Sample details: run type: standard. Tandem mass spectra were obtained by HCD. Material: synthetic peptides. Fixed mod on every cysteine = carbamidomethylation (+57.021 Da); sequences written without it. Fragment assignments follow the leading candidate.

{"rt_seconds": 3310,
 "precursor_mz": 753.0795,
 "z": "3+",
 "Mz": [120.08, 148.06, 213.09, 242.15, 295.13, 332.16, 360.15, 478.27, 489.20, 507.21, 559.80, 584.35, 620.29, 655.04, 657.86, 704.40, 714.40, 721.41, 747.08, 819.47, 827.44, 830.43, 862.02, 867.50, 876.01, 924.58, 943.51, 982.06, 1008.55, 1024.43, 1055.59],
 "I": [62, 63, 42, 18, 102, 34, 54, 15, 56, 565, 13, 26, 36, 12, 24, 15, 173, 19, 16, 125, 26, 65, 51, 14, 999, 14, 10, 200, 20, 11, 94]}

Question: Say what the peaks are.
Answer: 148.06 y1 | 295.13 y2 | 507.21 y4 | 620.29 y5 | 830.43 y7 | 943.51 y8 | 1008.55 y17++ | 242.15 b2 | 827.44 b7 | 478.27 b8++ | 559.80 b9++ | 657.86 b11++ | 714.40 b12++ | 819.47 b14++ | 876.01 b15++ | 982.06 b17++ | 1055.59 b18++ | 489.20 y4-H2O | 867.50 b15-NH3++ | 213.09 PD internal | 360.15 PDF internal | 120.08 immonium F

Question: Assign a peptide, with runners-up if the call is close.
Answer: LQDSRNLKYPVLPLLPDFE (0.99)

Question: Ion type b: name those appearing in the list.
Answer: b2, b7, b8, b9, b11, b12, b14, b15, b17 and b18.